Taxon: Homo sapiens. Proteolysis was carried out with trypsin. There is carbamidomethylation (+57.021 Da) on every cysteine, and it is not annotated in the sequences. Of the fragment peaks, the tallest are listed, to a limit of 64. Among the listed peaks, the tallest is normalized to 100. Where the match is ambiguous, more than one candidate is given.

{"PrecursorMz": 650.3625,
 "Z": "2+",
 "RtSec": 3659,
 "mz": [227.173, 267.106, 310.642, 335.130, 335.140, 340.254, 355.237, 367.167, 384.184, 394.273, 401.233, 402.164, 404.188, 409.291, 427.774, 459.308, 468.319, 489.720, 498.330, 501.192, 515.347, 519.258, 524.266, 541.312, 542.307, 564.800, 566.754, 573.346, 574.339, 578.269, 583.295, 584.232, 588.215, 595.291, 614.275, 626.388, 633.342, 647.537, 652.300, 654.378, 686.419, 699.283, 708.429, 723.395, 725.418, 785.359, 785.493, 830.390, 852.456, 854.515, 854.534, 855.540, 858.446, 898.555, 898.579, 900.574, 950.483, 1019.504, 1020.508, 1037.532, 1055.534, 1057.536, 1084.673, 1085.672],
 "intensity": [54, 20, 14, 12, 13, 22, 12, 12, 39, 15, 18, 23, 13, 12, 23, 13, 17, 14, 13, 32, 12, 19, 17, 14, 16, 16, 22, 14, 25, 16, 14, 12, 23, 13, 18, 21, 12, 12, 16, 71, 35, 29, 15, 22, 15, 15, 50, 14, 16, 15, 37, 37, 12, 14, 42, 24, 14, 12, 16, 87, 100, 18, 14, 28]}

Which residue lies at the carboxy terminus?
Leucine or isoleucine, symbol L/I.

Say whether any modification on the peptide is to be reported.
The answer is no.

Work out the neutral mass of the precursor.
1298.710 Da [(m/z − 1.00728) × 2].

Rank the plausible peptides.
LLLQGEADQSLL
Assignment confidence: 98%

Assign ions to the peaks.
1055.534 (b10) | 1037.532 (b10-H2O) | 654.378 (b6) | 227.173 (b2) | 340.254 (b3) | 626.388 (a6) | 468.319 (b4) | 725.418 (b7) | 950.483 (b9-H2O)

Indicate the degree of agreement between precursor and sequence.
Expected m/z 650.3614; deviation +1.7 ppm.

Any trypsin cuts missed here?
Missed sites: 0.